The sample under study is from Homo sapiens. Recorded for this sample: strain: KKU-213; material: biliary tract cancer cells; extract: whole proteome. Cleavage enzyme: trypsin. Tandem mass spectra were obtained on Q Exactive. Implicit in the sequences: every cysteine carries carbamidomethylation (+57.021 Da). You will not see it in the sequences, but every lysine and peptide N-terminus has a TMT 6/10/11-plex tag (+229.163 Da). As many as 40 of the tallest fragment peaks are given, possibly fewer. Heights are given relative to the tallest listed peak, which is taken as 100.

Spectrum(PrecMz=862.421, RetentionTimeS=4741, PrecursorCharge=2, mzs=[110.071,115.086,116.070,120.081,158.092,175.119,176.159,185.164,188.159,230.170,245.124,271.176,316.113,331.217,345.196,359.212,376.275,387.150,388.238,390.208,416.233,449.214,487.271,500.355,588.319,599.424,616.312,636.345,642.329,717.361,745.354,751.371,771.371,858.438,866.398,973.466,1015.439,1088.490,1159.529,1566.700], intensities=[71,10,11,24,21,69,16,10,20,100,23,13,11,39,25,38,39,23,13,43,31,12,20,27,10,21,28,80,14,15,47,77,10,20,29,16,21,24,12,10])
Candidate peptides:
1. EQEELN[Deamidated]DAVGFSR	very high, 99%
Modifications: deamidation on N6 | Monoisotopic mass: 1722.8263 Da | Cleavages seen: 9 of 12 | Protein match: Poly(A)-specific ribonuclease PARN (PARN, O95453)
Assigned peaks: {"120.081": "F immonium", "158.092": "y(1)-NH3", "175.119": "y(1)", "230.170": "tag ion", "245.124": "y(2)-NH3", "331.217": "a(1)", "359.212": "b(1)", "387.150": "internal-QEE", "449.214": "y(4)-NH3", "487.271": "b(2)", "588.319": "a(3)", "616.312": "b(3)", "636.345": "y(6)", "717.361": "a(4)", "745.354": "b(4)", "751.371": "y(7)", "858.438": "b(5)", "866.398": "y(8)", "973.466": "b(6)", "1088.490": "b(7)", "1159.529": "b(8)"}